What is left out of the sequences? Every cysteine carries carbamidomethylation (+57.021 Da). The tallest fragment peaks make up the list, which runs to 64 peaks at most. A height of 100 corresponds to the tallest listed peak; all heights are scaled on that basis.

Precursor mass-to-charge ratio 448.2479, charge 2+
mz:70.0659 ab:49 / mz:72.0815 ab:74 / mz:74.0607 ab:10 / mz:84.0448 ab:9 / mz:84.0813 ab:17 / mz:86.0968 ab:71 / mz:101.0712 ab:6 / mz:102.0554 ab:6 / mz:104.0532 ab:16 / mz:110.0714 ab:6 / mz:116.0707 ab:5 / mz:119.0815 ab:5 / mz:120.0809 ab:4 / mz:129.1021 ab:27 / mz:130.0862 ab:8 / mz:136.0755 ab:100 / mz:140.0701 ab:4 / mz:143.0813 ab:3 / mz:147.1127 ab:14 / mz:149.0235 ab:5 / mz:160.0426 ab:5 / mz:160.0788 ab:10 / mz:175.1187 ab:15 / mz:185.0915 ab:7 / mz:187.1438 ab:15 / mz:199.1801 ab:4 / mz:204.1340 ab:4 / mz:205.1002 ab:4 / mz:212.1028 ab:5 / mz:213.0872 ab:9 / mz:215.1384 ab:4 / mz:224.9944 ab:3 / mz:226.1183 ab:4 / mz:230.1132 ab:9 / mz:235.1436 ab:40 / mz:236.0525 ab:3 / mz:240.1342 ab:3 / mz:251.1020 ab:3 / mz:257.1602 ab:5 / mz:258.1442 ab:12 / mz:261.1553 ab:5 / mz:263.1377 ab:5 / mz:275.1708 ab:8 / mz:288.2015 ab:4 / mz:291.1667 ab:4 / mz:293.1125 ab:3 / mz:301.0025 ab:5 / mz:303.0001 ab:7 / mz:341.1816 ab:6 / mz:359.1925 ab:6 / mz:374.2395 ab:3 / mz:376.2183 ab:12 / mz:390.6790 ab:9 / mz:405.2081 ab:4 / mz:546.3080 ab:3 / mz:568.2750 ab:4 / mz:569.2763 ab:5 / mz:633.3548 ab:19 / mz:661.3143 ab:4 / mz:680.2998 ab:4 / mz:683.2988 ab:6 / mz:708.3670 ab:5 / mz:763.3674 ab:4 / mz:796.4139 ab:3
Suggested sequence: VYSGLTQK (0.98)
PTMs: none
Molecular formula: C40H66N10O13
Share of listed intensity explained: 65%
Backbone bonds with an ion: 5 of 7
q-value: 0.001
Peak labels: 72.0815 [imm V], 74.0607 [imm T], 84.0448 [imm Q-NH3], 84.0813 [imm K-NH3], 86.0968 [imm L/I], 101.0712 [imm Q], 129.1021 [y1-H2O], 130.0862 [y1-NH3], 136.0755 [imm Y], 147.1127 [y1], 187.1438 [int. LT-CO], 212.1028 [int. TQ-H2O], 215.1384 [int. LT], 230.1132 [int. TQ], 235.1436 [a2], 251.1020 [int. YS], 257.1602 [y2-H2O], 258.1442 [y2-NH3], 263.1377 [b2], 275.1708 [y2], 359.1925 [y3-NH3], 376.2183 [y3], 633.3548 [y6], 796.4139 [y7]

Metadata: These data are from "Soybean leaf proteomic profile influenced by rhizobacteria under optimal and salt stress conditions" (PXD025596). The sample was prepared from Glycine max. The sample: material: leaf; setting: growth chamber, vermiculite; time: 28 days after planting. Protein cleavage by trypsin. Source instrument: Q Exactive HF.